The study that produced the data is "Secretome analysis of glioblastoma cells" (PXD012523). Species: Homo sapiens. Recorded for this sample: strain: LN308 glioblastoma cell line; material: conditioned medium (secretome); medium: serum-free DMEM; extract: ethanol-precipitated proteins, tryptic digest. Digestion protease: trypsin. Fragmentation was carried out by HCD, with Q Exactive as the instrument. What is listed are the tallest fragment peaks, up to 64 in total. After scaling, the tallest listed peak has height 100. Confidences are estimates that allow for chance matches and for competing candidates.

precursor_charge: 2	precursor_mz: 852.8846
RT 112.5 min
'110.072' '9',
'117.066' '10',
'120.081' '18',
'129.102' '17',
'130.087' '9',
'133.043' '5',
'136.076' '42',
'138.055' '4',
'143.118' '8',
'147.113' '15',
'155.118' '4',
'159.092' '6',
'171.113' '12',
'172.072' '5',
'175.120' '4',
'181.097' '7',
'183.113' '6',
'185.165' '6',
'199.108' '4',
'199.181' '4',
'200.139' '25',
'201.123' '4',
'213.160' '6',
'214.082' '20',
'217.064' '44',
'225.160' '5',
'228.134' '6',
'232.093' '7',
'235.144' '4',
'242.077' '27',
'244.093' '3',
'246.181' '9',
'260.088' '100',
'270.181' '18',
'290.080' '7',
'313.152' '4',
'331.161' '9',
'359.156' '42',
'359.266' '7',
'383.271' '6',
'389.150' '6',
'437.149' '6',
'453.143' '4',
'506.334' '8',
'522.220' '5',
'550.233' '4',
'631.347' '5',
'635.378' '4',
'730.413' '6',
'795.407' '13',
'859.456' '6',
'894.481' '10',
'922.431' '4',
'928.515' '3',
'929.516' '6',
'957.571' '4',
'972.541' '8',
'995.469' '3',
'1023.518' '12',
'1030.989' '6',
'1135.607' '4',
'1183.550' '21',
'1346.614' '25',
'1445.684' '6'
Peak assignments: a1 at 117.066, immonium F at 120.081, y1-H2O at 129.102, y1-NH3 at 130.087, immonium C(cam) at 133.043, immonium Y at 136.076, y1 at 147.113, int LV-CO at 185.165, int LV at 213.160, a2 at 232.093, b2-H2O at 242.077, y2 at 246.181, b2 at 260.088, int C(cam)E at 290.080, a3 at 331.161, b3 at 359.156, y3 at 359.266, int C(cam)EV at 389.150, int C(cam)EF at 437.149, int YC(cam)E at 453.143, y4 at 506.334, b4 at 522.220, int C(cam)EFL at 550.233, y5 at 635.378, y6 at 795.407, y7 at 894.481, y8 at 1023.518, y9 at 1183.550, y10 at 1346.614, y11 at 1445.684
Best candidate: (cam)-SDVYC(cam)EVC(cam)EFLVK - likely
Observed mass: 1703.755 Da